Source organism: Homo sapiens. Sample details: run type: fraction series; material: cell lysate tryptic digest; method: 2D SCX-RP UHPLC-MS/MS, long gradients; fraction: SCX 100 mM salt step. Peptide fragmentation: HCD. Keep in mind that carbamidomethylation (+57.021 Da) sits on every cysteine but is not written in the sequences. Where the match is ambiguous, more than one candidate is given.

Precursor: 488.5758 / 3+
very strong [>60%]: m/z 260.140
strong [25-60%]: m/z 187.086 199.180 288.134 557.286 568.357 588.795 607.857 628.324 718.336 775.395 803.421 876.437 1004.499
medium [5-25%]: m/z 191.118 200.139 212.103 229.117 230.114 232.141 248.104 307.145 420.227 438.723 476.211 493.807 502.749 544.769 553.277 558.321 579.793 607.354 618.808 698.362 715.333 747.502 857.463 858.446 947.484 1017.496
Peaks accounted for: a2 260.140 | b2 288.134 | y7 876.437 | y9 1004.499 | y6 775.395 | y5 628.324 | y4 557.286 | y11^2+ 588.795 | internal ATG-H2O 212.103 | y10^2+ 553.277 | y2 307.145 | y9^2+ 502.749 | y3 420.227 | internal ATG 230.114 | y8 947.484 | y11-H2O^2+ 579.793 | y7^2+ 438.723 | y10-NH3^2+ 544.769
Proposed peptide: TWATGATFAHICK - 0.99
Molecular formula: C66H98N18O18S
Precursor error: +1.9 ppm
Backbone bonds with an ion: 10 of 12
Neutral mass: 1462.706 Da